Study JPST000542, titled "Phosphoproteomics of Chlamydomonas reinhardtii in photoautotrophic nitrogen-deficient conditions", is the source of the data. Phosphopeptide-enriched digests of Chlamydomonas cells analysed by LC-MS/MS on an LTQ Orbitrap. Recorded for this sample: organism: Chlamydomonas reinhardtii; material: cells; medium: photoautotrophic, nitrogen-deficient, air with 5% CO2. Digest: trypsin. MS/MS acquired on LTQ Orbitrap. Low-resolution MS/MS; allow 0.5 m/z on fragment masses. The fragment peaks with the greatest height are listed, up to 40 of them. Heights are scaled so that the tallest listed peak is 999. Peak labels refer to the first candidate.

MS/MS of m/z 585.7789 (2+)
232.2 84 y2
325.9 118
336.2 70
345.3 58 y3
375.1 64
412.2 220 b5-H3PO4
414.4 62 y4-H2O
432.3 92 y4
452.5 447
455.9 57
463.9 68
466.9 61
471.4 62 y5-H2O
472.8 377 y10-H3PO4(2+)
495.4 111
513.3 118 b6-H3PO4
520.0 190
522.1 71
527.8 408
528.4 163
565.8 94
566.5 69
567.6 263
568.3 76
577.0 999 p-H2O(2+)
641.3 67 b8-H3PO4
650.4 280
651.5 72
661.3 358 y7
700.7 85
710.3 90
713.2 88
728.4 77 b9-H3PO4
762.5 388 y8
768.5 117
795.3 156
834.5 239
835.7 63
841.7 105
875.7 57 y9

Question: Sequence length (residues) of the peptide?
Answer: It has 12 residues.

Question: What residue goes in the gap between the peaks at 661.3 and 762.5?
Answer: Here the gap is 101.2, a match for threonine (T) with its residue mass of 101.0.

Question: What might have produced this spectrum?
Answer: AGS(ph)LTTAGSLGR
Chance of being right: 98%

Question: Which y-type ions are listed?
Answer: y2, y3, y4, y7, y8 and y9.